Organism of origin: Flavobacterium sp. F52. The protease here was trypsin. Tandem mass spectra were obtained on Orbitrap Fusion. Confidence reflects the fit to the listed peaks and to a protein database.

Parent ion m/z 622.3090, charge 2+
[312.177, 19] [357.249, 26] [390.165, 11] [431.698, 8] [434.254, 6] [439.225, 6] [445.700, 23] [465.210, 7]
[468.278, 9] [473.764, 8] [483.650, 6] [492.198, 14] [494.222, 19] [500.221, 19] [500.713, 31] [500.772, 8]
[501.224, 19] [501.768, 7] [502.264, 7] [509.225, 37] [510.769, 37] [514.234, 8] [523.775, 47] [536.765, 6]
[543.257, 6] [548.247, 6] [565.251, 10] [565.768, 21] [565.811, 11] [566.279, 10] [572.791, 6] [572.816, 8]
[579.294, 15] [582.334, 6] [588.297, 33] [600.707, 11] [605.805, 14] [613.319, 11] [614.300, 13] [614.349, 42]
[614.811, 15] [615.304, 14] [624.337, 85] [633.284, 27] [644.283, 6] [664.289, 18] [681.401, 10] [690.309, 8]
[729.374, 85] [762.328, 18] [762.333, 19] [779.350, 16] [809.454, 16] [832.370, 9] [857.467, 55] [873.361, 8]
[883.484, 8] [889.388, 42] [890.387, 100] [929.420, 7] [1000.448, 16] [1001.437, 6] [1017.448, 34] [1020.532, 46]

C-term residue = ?
Residue: arginine (R).

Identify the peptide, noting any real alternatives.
{"IIQGGNFSDHR": "99%"}

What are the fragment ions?
y2 (312.18), y9-H2O++ (500.22), y9-NH3++ (500.71), y9++ (509.23), y4 (514.23), y10++ (565.77), y5-NH3 (644.28), y7 (832.37), y8 (889.39), y9 (1017.45)